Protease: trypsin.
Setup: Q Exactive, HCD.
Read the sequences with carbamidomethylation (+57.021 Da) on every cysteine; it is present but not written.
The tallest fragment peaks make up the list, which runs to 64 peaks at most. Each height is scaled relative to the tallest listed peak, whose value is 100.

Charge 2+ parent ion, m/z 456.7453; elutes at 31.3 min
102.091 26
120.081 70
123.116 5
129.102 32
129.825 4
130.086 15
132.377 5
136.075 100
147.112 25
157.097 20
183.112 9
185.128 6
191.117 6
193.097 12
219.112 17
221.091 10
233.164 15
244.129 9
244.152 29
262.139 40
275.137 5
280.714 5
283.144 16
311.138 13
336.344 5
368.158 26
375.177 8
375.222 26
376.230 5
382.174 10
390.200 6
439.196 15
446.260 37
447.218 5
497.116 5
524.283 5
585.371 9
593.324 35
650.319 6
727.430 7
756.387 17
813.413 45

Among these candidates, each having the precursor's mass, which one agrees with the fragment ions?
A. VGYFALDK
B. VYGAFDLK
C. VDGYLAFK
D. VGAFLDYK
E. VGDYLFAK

Option A. Per candidate, the matched b and y ions number 8 for A, 4 for B, 2 for C, 4 for D and 4 for E.

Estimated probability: 99%
Explained peaks:
mz,ion
120.081,immonium F
129.102,a2
130.086,y1-17
136.075,immonium Y
147.112,y1
157.097,b2
185.128,internal AL
191.117,internal FA-28
193.097,internal GY-28
219.112,internal FA
221.091,internal GY
244.129,y2-18
262.139,y2
283.144,internal YF-28
311.138,internal YF
368.158,internal GYF
375.222,y3
382.174,internal YFA
439.196,internal GYFA
446.260,y4
593.324,y5
756.387,y6
813.413,y7